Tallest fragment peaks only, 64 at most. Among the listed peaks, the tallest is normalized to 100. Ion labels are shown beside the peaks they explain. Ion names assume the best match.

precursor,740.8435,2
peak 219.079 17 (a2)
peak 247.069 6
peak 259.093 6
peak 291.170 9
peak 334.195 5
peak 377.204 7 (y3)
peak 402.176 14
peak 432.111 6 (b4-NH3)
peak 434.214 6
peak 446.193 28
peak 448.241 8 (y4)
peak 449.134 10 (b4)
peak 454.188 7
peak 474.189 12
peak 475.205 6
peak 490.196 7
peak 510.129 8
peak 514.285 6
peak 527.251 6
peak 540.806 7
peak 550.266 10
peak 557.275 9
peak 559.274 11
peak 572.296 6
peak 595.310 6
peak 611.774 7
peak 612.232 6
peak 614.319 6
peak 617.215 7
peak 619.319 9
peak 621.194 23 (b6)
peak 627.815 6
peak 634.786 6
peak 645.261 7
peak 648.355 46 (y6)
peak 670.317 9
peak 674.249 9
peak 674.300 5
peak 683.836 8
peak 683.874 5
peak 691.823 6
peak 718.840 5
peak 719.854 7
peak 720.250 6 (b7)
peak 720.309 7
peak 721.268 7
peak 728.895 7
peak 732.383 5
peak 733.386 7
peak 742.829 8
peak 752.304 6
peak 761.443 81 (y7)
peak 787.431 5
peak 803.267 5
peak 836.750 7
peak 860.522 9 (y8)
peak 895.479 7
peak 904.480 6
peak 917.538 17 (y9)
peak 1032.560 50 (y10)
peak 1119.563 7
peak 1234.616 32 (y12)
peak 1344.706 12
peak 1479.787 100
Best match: DMN[+0.9840]SDGVISLAETK (95%)
Formula: C60H101N15O26S; Precursor mass error: -2.6 ppm; Backbone bonds with an ion: 8 of 13; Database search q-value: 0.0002; Neutral mass: 1479.672 Da; Residues whose order the peaks leave open: D1-M2, N3-S4, S9-L10, E12-K14

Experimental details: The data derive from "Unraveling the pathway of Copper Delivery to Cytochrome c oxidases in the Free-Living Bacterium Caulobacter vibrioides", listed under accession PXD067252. Organism of origin: Caulobacter vibrioides NA1000. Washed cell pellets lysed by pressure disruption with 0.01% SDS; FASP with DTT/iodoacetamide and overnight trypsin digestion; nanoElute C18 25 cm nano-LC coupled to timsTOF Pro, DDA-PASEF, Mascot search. Sample details: strain: NA1000; material: whole cells. The proteins were cleaved with trypsin. The experiment used timsTOF Pro as its mass spectrometer.